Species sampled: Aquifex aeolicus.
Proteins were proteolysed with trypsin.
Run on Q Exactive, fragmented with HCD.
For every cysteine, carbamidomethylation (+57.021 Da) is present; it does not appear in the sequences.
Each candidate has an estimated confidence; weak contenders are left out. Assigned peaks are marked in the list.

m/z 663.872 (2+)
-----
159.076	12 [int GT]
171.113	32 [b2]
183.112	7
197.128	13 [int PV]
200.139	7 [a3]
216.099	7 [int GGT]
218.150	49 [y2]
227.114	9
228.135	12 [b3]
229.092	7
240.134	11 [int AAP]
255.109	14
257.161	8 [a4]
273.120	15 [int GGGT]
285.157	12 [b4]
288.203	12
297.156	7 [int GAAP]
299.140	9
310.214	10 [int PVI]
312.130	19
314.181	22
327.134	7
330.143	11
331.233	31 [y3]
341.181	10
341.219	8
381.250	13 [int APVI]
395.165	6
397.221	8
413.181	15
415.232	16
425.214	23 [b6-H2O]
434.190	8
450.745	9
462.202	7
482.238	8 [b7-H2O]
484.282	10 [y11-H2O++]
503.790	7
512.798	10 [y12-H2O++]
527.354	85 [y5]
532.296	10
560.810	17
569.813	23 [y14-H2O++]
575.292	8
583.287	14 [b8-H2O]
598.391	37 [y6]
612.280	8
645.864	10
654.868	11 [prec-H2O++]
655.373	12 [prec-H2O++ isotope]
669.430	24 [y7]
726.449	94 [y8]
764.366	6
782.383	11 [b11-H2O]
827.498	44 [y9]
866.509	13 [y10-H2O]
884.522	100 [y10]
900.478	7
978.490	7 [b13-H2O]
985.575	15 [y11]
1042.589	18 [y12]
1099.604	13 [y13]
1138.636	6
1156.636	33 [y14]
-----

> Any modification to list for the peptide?
No.

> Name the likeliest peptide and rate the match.
GLGGGTGTGAAPVIAK
Confidence: 99%

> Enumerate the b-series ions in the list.
b2, b3 and b4.